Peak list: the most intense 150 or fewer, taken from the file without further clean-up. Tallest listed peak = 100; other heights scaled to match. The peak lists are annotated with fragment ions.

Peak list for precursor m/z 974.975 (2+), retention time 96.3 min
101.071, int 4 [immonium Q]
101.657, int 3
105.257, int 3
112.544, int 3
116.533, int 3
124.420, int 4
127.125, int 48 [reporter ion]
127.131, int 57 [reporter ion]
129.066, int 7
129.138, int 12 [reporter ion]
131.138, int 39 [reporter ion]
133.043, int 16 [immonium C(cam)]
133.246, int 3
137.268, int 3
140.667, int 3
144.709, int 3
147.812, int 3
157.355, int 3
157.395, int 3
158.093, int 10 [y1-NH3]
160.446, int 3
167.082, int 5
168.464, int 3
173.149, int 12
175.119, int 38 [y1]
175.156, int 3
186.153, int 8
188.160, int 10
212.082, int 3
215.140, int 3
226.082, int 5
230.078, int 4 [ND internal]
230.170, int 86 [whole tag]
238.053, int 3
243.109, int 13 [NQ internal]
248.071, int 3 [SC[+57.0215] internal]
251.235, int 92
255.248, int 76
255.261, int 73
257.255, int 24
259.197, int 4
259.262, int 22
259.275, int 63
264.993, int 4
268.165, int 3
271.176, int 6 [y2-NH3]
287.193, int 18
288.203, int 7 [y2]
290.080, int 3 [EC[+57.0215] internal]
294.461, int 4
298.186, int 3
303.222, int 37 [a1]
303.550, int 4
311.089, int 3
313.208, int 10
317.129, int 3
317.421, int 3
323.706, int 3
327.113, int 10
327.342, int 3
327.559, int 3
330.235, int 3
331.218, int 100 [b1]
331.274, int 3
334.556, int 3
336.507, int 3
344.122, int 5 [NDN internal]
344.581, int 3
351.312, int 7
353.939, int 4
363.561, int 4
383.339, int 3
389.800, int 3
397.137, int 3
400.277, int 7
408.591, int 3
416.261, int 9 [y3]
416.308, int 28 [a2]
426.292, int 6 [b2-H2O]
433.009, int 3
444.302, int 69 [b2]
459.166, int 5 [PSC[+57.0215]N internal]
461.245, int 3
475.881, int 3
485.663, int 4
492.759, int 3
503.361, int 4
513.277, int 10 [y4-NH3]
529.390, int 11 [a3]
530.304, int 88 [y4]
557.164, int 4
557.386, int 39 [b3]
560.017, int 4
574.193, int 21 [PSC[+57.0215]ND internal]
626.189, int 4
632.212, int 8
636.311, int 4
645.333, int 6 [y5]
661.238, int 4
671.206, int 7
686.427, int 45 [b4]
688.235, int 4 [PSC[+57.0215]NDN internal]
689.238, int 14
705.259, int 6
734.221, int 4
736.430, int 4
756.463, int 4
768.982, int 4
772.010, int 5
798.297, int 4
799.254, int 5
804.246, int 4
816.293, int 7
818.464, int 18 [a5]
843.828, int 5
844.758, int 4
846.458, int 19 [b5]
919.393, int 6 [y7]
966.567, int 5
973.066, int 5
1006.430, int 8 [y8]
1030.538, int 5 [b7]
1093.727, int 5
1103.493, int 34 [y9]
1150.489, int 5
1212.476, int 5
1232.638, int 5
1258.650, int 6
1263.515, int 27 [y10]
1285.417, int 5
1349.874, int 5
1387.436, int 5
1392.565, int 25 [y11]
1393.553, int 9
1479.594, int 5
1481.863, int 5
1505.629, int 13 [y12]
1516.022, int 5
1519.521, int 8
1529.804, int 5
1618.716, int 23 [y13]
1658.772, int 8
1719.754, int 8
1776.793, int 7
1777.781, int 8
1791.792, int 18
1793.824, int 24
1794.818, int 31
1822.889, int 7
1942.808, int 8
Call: [+229.1629]-TLIEC[+57.0215]PSC[+57.0215]NDNQIR
Estimated confidence: 99%
Competing matches: none found
Calculated mass: 1947.9345 Da; Explained intensity: 52%; Protein's organism: Mytilus galloprovincialis; Observed mass: 1947.935 Da

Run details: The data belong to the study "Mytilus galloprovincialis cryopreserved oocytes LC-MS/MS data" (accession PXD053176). Organism: Mytilus galloprovincialis. The sample was digested using trypsin. The instrument used was LTQ Orbitrap Elite.